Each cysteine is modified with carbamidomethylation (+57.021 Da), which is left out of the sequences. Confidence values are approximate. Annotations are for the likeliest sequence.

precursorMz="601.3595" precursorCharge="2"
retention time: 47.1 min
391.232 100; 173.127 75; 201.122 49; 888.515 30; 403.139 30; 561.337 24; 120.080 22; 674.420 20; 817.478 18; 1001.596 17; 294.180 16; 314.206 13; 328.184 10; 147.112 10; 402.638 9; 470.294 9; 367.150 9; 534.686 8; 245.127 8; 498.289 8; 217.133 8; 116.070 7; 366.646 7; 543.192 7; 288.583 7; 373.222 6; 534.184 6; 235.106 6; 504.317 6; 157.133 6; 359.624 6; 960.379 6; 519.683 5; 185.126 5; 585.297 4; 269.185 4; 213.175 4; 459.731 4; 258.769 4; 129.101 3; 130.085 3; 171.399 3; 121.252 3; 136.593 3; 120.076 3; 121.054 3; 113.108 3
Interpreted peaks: 120.080: imm. F | 129.101: y1-H2O | 130.085: y1-NH3 | 147.112: y1 | 157.133: int LA-CO | 173.127: a2 | 185.126: int LA | 201.122: b2 | 217.133: int PF-CO | 245.127: int PF | 294.180: y2 | 314.206: b3 | 328.184: int LAE[Methyl] | 373.222: y3-H2O | 391.232: y3 | 504.317: y4 | 561.337: y5 | 674.420: y6 | 817.478: y7 | 888.515: y8 | 1001.596: y9
Leading candidate: SLLAE[Methyl]LGLPFK
Match confidence: strong, 90%
Alternative assignments: n/a
Precursor mass error: -6.1 ppm | Intensity explained: 73% | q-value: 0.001 | Source protein: Large ribosomal subunit protein uL5 (rplE, A5FMY8) | Position in protein: 171-181 | Measured neutral mass: 1200.704 Da | Order not fixed by the main ion series: S1-L2

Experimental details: The sample under study is from Flavobacterium johnsoniae UW101. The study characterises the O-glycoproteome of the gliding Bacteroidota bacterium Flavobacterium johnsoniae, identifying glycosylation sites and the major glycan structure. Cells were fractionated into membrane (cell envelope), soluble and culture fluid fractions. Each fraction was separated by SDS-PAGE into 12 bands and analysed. Recorded for this sample: strain: UW101; material: soluble fraction; extract: SDS-PAGE gel bands, trypsin digest. Proteins were digested with trypsin. Spectrometer: Orbitrap Fusion Lumos.